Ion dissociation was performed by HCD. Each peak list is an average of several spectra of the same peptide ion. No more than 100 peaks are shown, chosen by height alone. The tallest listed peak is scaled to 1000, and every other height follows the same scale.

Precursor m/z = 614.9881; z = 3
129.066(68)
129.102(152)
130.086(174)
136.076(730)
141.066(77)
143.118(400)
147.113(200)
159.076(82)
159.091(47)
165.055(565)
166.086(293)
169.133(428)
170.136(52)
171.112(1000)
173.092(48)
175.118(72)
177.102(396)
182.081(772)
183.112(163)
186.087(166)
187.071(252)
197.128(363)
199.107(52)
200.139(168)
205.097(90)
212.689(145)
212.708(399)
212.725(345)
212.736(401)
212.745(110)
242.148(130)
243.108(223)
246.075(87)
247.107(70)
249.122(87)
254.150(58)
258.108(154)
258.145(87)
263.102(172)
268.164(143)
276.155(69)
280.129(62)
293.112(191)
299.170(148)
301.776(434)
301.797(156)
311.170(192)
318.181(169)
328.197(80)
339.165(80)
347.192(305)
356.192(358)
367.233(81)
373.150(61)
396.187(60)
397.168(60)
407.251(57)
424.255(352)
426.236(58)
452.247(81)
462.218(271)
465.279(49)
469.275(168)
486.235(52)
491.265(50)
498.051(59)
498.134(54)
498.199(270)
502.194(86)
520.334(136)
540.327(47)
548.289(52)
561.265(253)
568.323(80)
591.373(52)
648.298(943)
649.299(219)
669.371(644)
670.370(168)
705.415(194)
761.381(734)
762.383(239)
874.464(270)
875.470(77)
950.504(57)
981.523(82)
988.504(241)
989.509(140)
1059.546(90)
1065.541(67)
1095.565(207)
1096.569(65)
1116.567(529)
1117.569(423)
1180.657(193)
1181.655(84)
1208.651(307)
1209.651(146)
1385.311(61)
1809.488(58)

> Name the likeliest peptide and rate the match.
RHILANFENLPVAGEY 0.99

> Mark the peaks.
136.076  immonium Y
182.081  y1
276.155  b2-H2O
293.112  y2-H2O
407.251  b3
491.265  b8++
520.334  b4
548.289  b9++
591.373  b5
705.415  b6
981.523  b8
1095.565  b9
1096.569  b9 isotope
1180.657  a10
1181.655  a10 isotope
1208.651  b10
1209.651  b10 isotope